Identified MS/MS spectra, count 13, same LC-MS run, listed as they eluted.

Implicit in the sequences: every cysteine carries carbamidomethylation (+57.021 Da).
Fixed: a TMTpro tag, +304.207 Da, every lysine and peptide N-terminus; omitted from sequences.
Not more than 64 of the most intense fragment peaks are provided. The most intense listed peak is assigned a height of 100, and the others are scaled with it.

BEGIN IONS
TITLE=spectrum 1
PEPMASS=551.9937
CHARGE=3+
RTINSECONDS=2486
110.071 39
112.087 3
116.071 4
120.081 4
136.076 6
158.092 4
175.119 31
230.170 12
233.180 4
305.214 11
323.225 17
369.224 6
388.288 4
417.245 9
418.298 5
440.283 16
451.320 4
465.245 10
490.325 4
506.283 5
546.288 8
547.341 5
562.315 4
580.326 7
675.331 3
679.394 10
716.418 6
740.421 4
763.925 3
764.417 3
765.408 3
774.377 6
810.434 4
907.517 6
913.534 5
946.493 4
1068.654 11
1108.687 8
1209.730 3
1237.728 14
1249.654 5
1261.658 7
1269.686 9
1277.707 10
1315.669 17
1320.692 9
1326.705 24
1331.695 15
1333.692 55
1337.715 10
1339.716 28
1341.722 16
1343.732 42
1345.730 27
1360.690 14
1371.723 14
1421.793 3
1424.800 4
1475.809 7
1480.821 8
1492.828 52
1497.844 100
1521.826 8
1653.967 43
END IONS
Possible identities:
  LEKEELER (0.90)
Annotation: 175.119 y1, 417.245 y3, 546.288 y4, 675.331 y5, 418.298 b1, 547.341 b2, 490.325 b3^2, 1108.687 b4, 1237.728 b5, 158.092 y1-NH3, 1209.730 a5, 1653.967 parent, 112.087 imm. R-NH3, 305.214 intact tag

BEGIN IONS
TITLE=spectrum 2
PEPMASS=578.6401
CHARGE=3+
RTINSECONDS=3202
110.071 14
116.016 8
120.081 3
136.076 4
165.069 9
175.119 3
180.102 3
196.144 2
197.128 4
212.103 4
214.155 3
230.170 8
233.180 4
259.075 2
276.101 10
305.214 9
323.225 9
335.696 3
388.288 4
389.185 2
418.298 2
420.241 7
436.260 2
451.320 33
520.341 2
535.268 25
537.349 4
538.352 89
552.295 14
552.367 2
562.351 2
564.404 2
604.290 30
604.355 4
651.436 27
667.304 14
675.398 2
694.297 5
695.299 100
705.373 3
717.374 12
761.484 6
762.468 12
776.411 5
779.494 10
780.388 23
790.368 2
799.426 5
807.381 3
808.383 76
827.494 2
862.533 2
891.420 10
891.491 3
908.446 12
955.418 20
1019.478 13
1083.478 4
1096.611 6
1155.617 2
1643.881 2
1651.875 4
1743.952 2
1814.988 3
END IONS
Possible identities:
  DDCLM(ox)QLSK (0.99)
Annotation: 451.320 y1, 538.352 y2, 651.436 y3, 779.494 y4, 420.241 b1, 535.268 b2, 695.299 b3, 808.383 b4, 955.418 b5, 1083.478 b6, 520.341 y2-H2O, 761.484 y4-H2O, 762.468 y4-NH3, 862.533 y5-CH4SO, 790.368 b4-H2O, 891.420 b5-CH4SO, 1019.478 b6-CH4SO, 667.304 a3, 780.388 a4, 276.101 M(ox)Q internal, 389.185 LM(ox)Q internal, 305.214 intact tag

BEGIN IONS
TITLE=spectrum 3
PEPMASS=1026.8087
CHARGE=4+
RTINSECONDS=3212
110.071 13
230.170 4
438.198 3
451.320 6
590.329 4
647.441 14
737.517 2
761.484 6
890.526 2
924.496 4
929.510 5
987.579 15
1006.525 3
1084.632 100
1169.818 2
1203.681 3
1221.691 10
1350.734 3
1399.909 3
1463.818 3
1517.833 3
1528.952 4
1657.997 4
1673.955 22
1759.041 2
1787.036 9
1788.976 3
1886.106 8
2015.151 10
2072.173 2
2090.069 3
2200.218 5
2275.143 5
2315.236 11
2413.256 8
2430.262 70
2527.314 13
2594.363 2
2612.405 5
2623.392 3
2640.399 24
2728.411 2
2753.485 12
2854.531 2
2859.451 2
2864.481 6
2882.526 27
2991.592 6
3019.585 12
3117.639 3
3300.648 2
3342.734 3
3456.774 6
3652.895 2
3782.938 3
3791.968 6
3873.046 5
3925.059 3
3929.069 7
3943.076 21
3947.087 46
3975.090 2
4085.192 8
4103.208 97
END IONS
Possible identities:
  KKTEEEEVEGEDDPILEHPPENPVK (0.99)
Annotation: 451.320 y1, 647.441 y3, 761.484 y4, 890.526 y5, 987.579 y6, 1084.632 y7, 1221.691 y8, 1350.734 y9, 1463.818 y10, 1673.955 y12, 1788.976 y13, 2090.069 y16, 737.517 b1, 1169.818 b2, 1399.909 b4, 1528.952 b5, 1657.997 b6, 1787.036 b7, 1886.106 b8, 2015.151 b9, 2072.173 b10, 3117.639 b19, 1203.681 y8-H2O, 2413.256 b13-H2O, 2623.392 b15-H2O, 1759.041 a7, 438.198 PPEN internal, 590.329 PILEH internal, 110.071 imm. H

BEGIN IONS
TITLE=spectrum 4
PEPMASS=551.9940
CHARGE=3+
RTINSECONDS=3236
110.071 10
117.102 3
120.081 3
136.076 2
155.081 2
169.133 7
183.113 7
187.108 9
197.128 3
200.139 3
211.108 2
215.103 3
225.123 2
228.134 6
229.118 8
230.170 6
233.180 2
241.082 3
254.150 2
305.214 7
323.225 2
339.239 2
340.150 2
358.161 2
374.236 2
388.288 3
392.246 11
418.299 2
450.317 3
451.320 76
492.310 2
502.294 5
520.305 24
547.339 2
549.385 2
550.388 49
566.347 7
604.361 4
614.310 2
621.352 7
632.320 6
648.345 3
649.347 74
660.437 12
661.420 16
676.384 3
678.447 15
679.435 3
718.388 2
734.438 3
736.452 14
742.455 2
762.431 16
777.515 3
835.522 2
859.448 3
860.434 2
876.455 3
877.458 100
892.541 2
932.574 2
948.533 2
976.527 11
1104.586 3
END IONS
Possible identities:
  SQELDVQVK (0.99)
Annotation: 451.320 y1, 550.388 y2, 678.447 y3, 777.515 y4, 892.541 y5, 392.246 b1, 520.305 b2, 649.347 b3, 762.431 b4, 877.458 b5, 976.527 b6, 1104.586 b7, 660.437 y3-H2O, 661.420 y3-NH3, 502.294 b2-H2O, 632.320 b3-NH3, 859.448 b5-H2O, 860.434 b5-NH3, 492.310 a2, 621.352 a3, 734.438 a4, 948.533 a6, 187.108 DV-CO internal, 200.139 VQ-CO internal, 215.103 DV internal, 228.134 VQ internal, 229.118 LD internal, 340.150 ELD-H2O internal, 358.161 ELD internal, 305.214 intact tag

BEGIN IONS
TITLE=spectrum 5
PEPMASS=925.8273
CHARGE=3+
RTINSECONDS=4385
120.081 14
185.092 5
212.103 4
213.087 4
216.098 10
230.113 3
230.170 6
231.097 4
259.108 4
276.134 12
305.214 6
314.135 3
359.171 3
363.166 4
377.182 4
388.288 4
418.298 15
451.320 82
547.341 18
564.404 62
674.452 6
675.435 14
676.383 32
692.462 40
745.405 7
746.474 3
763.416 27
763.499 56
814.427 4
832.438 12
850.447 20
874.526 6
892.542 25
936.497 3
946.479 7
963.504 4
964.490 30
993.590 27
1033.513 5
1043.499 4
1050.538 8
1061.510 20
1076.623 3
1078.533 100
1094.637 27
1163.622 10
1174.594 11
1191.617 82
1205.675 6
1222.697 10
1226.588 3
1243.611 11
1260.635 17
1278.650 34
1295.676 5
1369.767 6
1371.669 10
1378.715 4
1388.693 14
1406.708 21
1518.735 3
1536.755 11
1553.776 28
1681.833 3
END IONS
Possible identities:
  LEESSNNLSQFQTTEAQLK (0.99)
Annotation: 451.320 y1, 564.404 y2, 692.462 y3, 763.499 y4, 892.542 y5, 993.590 y6, 1094.637 y7, 1222.697 y8, 1369.767 y9, 418.298 b1, 547.341 b2, 676.383 b3, 763.416 b4, 850.447 b5, 964.490 b6, 1078.533 b7, 1191.617 b8, 1278.650 b9, 1406.708 b10, 1553.776 b11, 1681.833 b12, 674.452 y3-H2O, 675.435 y3-NH3, 746.474 y4-NH3, 874.526 y5-H2O, 1076.623 y7-H2O, 1205.675 y8-NH3, 745.405 b4-H2O, 832.438 b5-H2O, 946.479 b6-H2O, 1061.510 b7-NH3, 1174.594 b8-NH3, 1260.635 b9-H2O, 1388.693 b10-H2O, 1536.755 b11-NH3, 936.497 a6, 1050.538 a7, 1163.622 a8, 1378.715 a10, 212.103 QT-H2O internal, 213.087 TE-H2O internal, 216.098 SQ internal, 230.113 QT internal, 231.097 TE internal, 276.134 QF internal, 359.171 FQT-H2O internal, 363.166 SQF internal, 377.182 FQT internal, 120.081 imm. F, 305.214 intact tag

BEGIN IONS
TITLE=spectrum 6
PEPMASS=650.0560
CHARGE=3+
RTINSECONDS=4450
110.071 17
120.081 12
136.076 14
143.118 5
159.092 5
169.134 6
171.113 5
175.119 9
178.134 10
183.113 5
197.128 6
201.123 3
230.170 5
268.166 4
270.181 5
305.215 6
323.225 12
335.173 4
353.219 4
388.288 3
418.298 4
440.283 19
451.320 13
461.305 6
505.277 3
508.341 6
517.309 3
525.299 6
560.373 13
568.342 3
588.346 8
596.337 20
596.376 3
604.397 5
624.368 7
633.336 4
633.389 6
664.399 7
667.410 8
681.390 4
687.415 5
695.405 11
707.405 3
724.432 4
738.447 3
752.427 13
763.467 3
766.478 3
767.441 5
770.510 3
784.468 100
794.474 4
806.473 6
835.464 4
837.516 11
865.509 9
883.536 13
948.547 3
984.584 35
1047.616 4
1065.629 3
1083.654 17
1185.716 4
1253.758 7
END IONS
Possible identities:
  AGYVGLVTVPVATLAGR (0.99)
Annotation: 175.119 y1, 517.309 y5, 588.346 y6, 687.415 y7, 784.468 y8, 883.536 y9, 984.584 y10, 1083.654 y11, 1253.758 y13, 596.337 b3, 695.405 b4, 752.427 b5, 865.509 b6, 1065.629 b8, 767.441 y8-NH3, 1047.616 b8-H2O, 568.342 a3, 667.410 a4, 724.432 a5, 837.516 a6, 143.118 GL-CO internal, 169.134 VP-CO internal, 171.113 GL internal, 183.113 VT-H2O internal, 197.128 VP internal, 201.123 VT internal, 268.166 PVA internal, 270.181 VGL internal, 136.076 imm. Y, 305.215 intact tag

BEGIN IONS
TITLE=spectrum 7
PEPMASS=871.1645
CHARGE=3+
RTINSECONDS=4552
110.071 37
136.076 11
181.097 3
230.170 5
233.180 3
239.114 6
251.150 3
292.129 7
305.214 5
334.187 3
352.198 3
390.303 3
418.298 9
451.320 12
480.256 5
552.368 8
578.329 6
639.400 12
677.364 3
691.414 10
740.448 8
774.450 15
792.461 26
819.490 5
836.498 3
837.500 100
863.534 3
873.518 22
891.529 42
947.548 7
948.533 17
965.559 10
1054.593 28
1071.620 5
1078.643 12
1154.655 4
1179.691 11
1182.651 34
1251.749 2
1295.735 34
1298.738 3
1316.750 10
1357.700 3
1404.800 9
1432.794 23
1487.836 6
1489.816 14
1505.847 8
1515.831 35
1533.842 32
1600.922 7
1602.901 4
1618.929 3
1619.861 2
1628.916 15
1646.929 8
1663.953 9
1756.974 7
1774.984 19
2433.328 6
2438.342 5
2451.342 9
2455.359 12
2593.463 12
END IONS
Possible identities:
  LCLTVYQLHTLQPTSTK (0.99)
Annotation: 451.320 y1, 552.368 y2, 639.400 y3, 740.448 y4, 837.500 y5, 965.559 y6, 1078.643 y7, 1179.691 y8, 1316.750 y9, 418.298 b1, 578.329 b2, 691.414 b3, 792.461 b4, 891.529 b5, 1054.593 b6, 1182.651 b7, 1295.735 b8, 1432.794 b9, 1533.842 b10, 1646.929 b11, 1774.984 b12, 819.490 y5-H2O, 947.548 y6-H2O, 948.533 y6-NH3, 1298.738 y9-H2O, 774.450 b4-H2O, 873.518 b5-H2O, 1515.831 b10-H2O, 1628.916 b11-H2O, 1756.974 b12-H2O, 390.303 a1, 863.534 a5, 1154.655 a7, 1404.800 a9, 1505.847 a10, 1618.929 a11, 239.114 HT internal, 251.150 LH internal, 292.129 YQ internal, 334.187 LHT-H2O internal, 352.198 LHT internal, 480.256 QLHT internal, 110.071 imm. H, 136.076 imm. Y, 305.214 intact tag

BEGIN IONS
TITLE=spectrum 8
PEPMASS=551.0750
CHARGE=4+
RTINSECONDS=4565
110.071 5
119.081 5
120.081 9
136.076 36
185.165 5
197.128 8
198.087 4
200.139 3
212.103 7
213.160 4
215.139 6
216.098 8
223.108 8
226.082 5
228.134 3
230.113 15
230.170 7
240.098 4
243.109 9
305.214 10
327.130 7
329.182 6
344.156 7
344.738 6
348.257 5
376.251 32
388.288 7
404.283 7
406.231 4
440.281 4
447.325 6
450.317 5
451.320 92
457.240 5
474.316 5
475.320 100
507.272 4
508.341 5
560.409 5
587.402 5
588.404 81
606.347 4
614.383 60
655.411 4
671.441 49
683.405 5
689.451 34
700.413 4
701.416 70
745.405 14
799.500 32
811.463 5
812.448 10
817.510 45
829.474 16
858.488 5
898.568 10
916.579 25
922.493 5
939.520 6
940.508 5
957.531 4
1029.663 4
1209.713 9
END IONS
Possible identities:
  AVLTQVLTNQQSYK (0.99)
Annotation: 451.320 y1, 614.383 y2, 701.416 y3, 829.474 y4, 957.531 y5, 376.251 b1, 475.320 b2, 588.404 b3, 689.451 b4, 817.510 b5, 916.579 b6, 1029.663 b7, 683.405 y3-H2O, 811.463 y4-H2O, 812.448 y4-NH3, 406.231 y4-H2O^2, 939.520 y5-H2O, 940.508 y5-NH3, 671.441 b4-H2O, 799.500 b5-H2O, 898.568 b6-H2O, 348.257 a1, 447.325 a2, 560.409 a3, 185.165 VL-CO internal, 197.128 LT-H2O internal, 198.087 TN-H2O internal, 200.139 QV-CO internal, 212.103 TQ-H2O internal, 213.160 VL internal, 215.139 LT internal, 216.098 TN internal, 228.134 QV internal, 230.113 TQ internal, 243.109 NQ internal, 329.182 TQV internal, 344.156 TNQ internal, 457.240 LTNQ internal, 136.076 imm. Y, 305.214 intact tag

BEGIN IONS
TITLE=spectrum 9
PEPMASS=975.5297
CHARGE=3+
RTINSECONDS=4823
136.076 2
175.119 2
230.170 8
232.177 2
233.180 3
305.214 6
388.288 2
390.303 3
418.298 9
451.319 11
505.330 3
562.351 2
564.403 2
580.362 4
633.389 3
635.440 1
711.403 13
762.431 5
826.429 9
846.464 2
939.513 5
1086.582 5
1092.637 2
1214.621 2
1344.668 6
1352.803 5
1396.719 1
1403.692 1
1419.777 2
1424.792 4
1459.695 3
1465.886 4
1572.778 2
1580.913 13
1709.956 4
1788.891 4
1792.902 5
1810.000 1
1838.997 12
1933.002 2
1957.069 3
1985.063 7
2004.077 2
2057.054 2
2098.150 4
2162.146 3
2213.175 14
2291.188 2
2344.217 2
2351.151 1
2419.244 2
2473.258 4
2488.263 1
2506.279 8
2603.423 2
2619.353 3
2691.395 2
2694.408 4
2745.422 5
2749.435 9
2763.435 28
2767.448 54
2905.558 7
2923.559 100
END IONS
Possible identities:
  ISGAEGTKLDEEFLDMEK (0.99)
Annotation: 451.319 y1, 580.362 y2, 711.403 y3, 826.429 y4, 939.513 y5, 1086.582 y6, 1344.668 y8, 1459.695 y9, 1572.778 y10, 418.298 b1, 505.330 b2, 562.351 b3, 633.389 b4, 762.431 b5, 1352.803 b8, 1465.886 b9, 1580.913 b10, 1709.956 b11, 1838.997 b12, 390.303 a1, 305.214 intact tag

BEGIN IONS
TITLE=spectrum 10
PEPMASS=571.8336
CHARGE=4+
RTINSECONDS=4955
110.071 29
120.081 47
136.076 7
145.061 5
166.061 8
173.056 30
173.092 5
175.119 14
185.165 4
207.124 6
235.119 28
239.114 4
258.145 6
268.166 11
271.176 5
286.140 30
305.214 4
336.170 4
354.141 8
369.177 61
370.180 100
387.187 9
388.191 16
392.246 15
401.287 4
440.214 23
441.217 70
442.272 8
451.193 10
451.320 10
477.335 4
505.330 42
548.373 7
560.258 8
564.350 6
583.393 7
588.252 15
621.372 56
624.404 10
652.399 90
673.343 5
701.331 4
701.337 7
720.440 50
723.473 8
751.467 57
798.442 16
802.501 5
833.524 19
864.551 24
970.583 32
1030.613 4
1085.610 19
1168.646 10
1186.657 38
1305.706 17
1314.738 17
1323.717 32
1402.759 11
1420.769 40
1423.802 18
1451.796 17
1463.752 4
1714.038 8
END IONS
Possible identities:
  SLFVLPHTDHLVGYIIR (0.99)
Annotation: 175.119 y1, 401.287 y3, 564.350 y4, 621.372 y5, 720.440 y6, 833.524 y7, 970.583 y8, 1085.610 y9, 1186.657 y10, 1323.717 y11, 1420.769 y12, 392.246 b1, 505.330 b2, 652.399 b3, 751.467 b4, 864.551 b5, 1314.738 b9, 1451.796 b10, 271.176 y2-NH3, 1168.646 y10-H2O, 1305.706 y11-H2O, 1402.759 y12-H2O, 477.335 a2, 624.404 a3, 723.473 a4, 1423.802 a10, 207.124 PH-CO internal, 235.119 PH internal, 239.114 HT internal, 354.141 HTD internal, 451.193 PHTD internal, 588.252 PHTDH internal, 701.337 PHTDHL internal, 110.071 imm. H, 120.081 imm. F, 136.076 imm. Y, 305.214 intact tag

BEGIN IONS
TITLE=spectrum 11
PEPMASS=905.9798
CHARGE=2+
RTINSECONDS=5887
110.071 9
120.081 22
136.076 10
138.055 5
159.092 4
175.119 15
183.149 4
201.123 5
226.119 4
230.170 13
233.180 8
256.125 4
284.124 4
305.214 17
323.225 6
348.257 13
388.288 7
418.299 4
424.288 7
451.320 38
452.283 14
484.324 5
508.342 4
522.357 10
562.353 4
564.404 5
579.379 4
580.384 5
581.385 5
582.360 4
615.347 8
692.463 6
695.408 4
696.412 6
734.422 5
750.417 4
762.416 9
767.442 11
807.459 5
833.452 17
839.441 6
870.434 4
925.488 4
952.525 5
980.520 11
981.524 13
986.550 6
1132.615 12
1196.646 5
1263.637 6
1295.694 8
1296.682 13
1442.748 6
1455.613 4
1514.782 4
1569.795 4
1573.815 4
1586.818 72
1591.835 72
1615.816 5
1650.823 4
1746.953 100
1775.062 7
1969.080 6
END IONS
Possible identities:
  FYFAFPGEILM(ox)R (0.99)
Annotation: 175.119 y1, 452.283 b1, 615.347 b2, 762.416 b3, 833.452 b4, 980.520 b5, 1263.637 b8, 484.324 y4-CH4SO, 767.442 y7-CH4SO, 1132.615 y10-CH4SO, 424.288 a1, 734.422 a3, 952.525 a5, 120.081 imm. F, 136.076 imm. Y, 305.214 intact tag, 981.524 b5 isotope

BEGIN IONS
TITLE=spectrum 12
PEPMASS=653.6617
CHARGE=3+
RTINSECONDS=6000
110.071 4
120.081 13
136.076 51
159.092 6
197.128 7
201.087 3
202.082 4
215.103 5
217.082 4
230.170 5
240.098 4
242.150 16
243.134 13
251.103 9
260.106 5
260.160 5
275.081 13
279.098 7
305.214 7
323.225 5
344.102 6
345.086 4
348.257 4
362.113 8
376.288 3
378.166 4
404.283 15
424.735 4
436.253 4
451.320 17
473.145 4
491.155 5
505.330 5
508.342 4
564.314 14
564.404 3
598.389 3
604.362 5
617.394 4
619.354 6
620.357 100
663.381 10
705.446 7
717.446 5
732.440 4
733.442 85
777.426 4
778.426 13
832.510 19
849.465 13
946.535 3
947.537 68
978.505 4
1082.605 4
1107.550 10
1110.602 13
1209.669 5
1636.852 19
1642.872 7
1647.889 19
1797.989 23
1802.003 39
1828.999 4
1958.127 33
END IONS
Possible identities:
  VTDLVDYVCNSEQL (0.99)
Annotation: 260.160 y2, 404.283 b1, 505.330 b2, 620.357 b3, 733.442 b4, 832.510 b5, 947.537 b6, 1110.602 b7, 1209.669 b8, 242.150 y2-H2O, 243.134 y2-NH3, 376.288 a1, 705.446 a4, 1082.605 a7, 202.082 NS internal, 215.103 VD internal, 217.082 TD internal, 251.103 DY-CO internal, 260.106 VC internal, 275.081 CN internal, 279.098 DY internal, 344.102 CNS-H2O internal, 362.113 CNS internal, 378.166 VDY internal, 491.155 CNSE internal, 136.076 imm. Y, 305.214 intact tag

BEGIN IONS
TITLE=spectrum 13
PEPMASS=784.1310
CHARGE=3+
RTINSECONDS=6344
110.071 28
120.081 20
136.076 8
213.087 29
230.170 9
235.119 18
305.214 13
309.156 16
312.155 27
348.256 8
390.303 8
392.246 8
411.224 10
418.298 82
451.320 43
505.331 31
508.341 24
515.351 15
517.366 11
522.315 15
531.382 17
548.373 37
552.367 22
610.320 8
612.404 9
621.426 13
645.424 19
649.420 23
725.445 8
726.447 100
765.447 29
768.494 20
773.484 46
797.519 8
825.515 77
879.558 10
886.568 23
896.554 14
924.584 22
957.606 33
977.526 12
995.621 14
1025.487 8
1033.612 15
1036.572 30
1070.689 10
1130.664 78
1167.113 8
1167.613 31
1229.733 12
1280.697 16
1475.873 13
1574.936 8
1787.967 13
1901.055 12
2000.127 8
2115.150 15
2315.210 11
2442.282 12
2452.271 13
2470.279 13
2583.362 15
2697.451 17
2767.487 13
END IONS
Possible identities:
  IVQQIAILMGCAILPHLR (0.99)
Annotation: 522.315 y4, 1036.572 y9, 1167.613 y10, 1280.697 y11, 418.298 b1, 517.366 b2, 645.424 b3, 773.484 b4, 886.568 b5, 957.606 b6, 1070.689 b7, 390.303 a1, 110.071 imm. H, 305.214 intact tag

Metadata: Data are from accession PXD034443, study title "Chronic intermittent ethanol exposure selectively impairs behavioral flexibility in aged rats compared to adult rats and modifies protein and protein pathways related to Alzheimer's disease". Source species: Rattus norvegicus. Experimental condition: material: hippocampus; time: young adult (8 weeks old at start); tmt mix: ethanol gavage and water gavage rats; fraction: 21. The protein sample was treated with trypsin for digestion. Measurements were performed with Q Exactive HF as the instrument.